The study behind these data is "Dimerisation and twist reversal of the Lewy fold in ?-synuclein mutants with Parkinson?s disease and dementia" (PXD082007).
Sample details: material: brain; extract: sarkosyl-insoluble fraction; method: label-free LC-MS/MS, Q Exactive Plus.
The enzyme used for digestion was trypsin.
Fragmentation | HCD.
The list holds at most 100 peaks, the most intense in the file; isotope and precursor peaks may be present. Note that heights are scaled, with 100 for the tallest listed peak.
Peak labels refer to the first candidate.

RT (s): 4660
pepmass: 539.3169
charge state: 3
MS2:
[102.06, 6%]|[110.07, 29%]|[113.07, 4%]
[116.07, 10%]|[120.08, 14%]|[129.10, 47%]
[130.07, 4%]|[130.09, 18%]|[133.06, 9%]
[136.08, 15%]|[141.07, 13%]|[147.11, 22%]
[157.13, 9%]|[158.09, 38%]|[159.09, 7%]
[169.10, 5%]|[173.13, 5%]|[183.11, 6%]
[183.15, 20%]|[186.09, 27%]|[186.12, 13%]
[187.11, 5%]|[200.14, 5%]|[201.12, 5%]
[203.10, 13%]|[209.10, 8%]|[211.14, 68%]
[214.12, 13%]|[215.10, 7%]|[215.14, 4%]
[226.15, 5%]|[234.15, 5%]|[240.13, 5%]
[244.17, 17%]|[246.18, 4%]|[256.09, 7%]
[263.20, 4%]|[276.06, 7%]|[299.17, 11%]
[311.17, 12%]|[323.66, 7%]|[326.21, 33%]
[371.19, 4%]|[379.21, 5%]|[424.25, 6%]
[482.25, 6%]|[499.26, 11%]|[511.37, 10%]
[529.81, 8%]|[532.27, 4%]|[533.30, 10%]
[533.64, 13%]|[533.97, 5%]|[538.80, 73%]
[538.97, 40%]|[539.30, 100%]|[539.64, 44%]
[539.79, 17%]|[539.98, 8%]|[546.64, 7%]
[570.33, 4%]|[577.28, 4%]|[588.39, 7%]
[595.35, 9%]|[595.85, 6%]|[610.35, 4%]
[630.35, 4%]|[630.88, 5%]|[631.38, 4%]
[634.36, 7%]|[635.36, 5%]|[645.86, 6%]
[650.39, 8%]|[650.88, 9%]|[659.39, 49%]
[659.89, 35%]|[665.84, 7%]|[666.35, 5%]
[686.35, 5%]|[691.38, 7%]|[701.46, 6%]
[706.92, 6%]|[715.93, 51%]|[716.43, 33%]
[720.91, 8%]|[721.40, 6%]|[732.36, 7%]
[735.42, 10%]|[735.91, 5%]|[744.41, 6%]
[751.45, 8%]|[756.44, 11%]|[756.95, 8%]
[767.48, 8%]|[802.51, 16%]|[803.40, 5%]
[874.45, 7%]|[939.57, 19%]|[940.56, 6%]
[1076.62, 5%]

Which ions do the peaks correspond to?
110.07 → Imm-H
129.10 → y1-H2O+
130.09 → y1-NH3+
147.11 → y1+
158.09 → a2+
186.09 → b2+
246.18 → y2+
299.17 → b3+
379.21 → GAIH internal
529.81 → y9-H2O++
533.64 → precursor-NH3+++
533.97 → precursor-NH3+++ iso1
588.39 → y5+
595.35 → y10++
630.88 → y11++
631.38 → y11++ iso1
650.39 → y12-H2O++
650.88 → y12-NH3++
659.39 → y12++
659.89 → y12++ iso1
701.46 → y6+
706.92 → y13-H2O++
715.93 → y13++
716.43 → y13++ iso1
735.42 → b14++
751.45 → y14++
802.51 → y7+
939.57 → y8+
1076.62 → y9+

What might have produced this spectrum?
  NALGAIHHTISVRVK - 0.99